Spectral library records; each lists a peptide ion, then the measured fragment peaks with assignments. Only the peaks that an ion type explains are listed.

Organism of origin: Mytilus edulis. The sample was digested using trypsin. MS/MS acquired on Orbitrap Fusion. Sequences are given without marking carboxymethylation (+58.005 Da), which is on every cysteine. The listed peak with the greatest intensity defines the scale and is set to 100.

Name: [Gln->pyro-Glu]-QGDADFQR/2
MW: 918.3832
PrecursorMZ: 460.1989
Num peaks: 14
120.0810 22 immonium F
141.0662 10 a(2)
169.0610 25 b(2)
175.1194 73 y(1)
284.0891 80 b(3)
286.1524 17 y(2)-NH3
303.1790 43 y(2)
327.1298 17 a(4)
355.1267 20 b(4)
450.2484 100 y(3)
470.1551 19 b(5)
547.2661 14 y(4)-H2O
565.2756 90 y(4)
636.3118 19 y(5)
Chance of being right: 0.99

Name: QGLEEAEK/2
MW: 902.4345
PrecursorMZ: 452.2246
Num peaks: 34
101.0711 11 a(1)
102.0552 41 immonium E
129.1026 50 y(1)-H2O
130.0866 39 y(1)-NH3
143.1183 13 internal GL-CO
147.1132 74 y(1)
168.0773 24 b(2)-H2O
169.0614 13 b(2)-NH3
171.1129 6 internal GL
186.0880 5 b(2)
201.0874 11 internal EA
241.0821 13 internal EE-H2O
243.1350 14 internal LE
258.1454 30 y(2)-H2O
259.0938 12 internal EE
276.1570 22 y(2)
281.1625 11 b(3)-H2O
282.1457 15 b(3)-NH3
299.1717 5 b(3)
312.1210 12 internal EEA-H2O
330.1305 8 internal EEA
347.1943 48 y(3)
410.2053 19 b(4)-H2O
411.1915 11 b(4)-NH3
443.2215 100 precursor-H2O 2+
458.2274 32 y(4)-H2O
476.2383 49 y(4)
539.2503 38 b(5)-H2O
587.2714 44 y(5)-H2O
605.2813 66 y(5)
610.2869 30 b(6)-H2O
718.3648 13 y(6)
739.3296 23 b(7)-H2O
775.3904 15 y(7)
Chance of being right: 0.99

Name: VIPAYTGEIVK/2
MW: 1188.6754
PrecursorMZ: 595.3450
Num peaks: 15
141.1024 40 internal PA-CO
147.1129 17 y(1)
169.0978 65 internal PA
185.1656 78 a(2)
213.1604 25 b(2)
246.1810 12 y(2)
332.1634 13 internal PAY
489.2714 100 y(9) 2+
545.3295 16 y(5)
619.2772 17 internal PAYTGE
646.3790 27 y(6)
809.4454 99 y(7)
831.4317 11 b(8)
880.4799 67 y(8)
977.5353 94 y(9)
Chance of being right: 0.99

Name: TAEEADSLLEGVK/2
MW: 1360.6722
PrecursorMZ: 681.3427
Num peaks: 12
129.1024 12 y(1)-H2O
145.0976 100 a(2)
173.0923 80 b(2)
302.1354 25 b(3)
303.2032 32 y(3)
432.2455 21 y(4)
545.3325 26 y(5)
745.4515 35 y(7)
860.4778 65 y(8)
931.5134 72 y(9)
1060.5535 57 y(10)
1189.5981 47 y(11)
Chance of being right: 0.99

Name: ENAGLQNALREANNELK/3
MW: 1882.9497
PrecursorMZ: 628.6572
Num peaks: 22
215.1393 8 internal EL-CO
226.0830 55 b(2)-H2O
242.1520 7 internal LQ
243.1095 7 internal QN
243.1357 12 internal EL
244.0932 27 b(2)
260.1980 35 y(2)
297.1209 41 b(3)-H2O
354.1427 44 b(4)-H2O
355.1319 12 b(4)-NH3
487.2576 7 y(8) 2+
579.3220 14 y(10) 2+
636.3413 53 y(11) 2+
691.3635 22 y(12)-H2O 2+
691.8599 58 y(12)-NH3 2+
700.3717 100 y(12) 2+
756.9146 40 y(13) 2+
776.9114 9 y(14)-NH3 2+
785.4268 96 y(14) 2+
820.9453 44 y(15) 2+
869.4482 9 y(16)-NH3 2+
1381.7014 8 b(13)
Chance of being right: 0.98